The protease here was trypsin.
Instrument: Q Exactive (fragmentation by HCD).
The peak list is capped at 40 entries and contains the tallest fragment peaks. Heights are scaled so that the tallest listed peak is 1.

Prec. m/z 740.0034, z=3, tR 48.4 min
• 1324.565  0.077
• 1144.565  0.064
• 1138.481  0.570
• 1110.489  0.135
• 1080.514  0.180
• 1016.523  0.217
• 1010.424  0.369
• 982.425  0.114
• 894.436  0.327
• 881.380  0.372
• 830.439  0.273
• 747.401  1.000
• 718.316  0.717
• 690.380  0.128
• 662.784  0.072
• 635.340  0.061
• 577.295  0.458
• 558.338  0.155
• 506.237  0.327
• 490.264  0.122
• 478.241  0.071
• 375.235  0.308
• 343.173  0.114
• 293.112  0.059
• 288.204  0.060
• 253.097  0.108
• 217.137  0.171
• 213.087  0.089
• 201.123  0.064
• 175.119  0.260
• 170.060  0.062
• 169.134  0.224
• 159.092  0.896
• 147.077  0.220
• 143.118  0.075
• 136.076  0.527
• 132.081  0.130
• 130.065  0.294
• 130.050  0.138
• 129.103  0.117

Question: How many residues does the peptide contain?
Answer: Peptide length = 18 residues.

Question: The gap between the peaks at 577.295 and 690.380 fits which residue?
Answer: The interval measures 113.085 and matches leucine or isoleucine (L/I), residue mass 113.084.

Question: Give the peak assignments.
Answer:
* 175.119 = y1+ +R
* 288.204 = y2+ +I
* 375.235 = y3+ +S
* 490.264 = y4+ +D
* 577.295 = y5+ +S
* 690.380 = y6+ +L
* 747.401 = y7+ +G
* 894.436 = y8+ +M(+15.99)
* 1080.514 = y9+ +W
* 343.173 = b3+ +RGE
* 506.237 = b4+ +Y
* 718.316 = b6+ +PD
* 881.380 = b7+ +Y
* 1010.424 = b8+ +Q(+0.98)
* 1138.481 = b9+ +Q
* 1324.565 = b10+ +W
* 662.784 = b10++
* 830.439 = y8-CH4SO+
* 1016.523 = y9-CH4SO+
* 478.241 = a4+
* 982.425 = a8+
* 1110.489 = a9+
* 201.123 = int(LS)
* 213.087 = int(PD)
* 293.112 = int(EY)
* 136.076 = imm. Y
* 159.092 = imm. W

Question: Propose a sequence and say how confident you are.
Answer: RGEYPDYQ(+0.98)QWM(+15.99)GLSDSIR, almost certain

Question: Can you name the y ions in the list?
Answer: y1, y2, y3, y4, y5, y6, y7, y8 and y9.

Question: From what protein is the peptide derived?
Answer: Gamma-crystallin B (CRYGB, P07316), residues 60 to 77; number of other genes with the same peptide: 1.

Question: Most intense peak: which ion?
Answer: The ion y7+ gives the peak at m/z 747.401; it corresponds to the last 7 residues (GLSDSIR), charge 1+.